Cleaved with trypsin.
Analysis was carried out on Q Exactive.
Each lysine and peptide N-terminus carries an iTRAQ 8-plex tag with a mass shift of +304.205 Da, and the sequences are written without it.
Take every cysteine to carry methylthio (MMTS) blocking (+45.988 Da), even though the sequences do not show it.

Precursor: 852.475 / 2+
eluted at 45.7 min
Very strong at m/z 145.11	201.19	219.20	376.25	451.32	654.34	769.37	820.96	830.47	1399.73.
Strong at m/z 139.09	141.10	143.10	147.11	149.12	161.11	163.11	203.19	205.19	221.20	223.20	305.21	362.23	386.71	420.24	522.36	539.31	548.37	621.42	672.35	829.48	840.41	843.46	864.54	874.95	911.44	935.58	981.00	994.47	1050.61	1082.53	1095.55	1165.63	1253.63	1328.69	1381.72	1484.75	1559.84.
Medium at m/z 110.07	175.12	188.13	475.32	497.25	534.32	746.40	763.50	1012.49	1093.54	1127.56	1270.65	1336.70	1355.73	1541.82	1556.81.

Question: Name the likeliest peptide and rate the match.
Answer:
1. SFDDSNLIGK 0.98

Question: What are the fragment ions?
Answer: 305.21 whole tag, 451.32 y1, 539.31 b2, 621.42 y3, 654.34 b3, 769.37 b4, 843.46 prec-H2O++, 935.58 y6, 1050.61 y7, 1165.63 y8, 1253.63 b9

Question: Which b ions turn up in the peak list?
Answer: b2, b3, b4 and b9.

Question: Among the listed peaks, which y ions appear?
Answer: y1, y3, y6, y7 and y8.

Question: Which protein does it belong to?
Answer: non-specific serine/threonine protein kinase (LLUT_LOCUS2103, A0AAV1VWB3, Lupinus luteus), residues 728 to 737; the same sequence is also encoded elsewhere (other genes: 1).

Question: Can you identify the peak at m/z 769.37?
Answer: The peak at m/z 769.37 is the ion b4, which here means the first 4 residues (SFDD), charge 1+.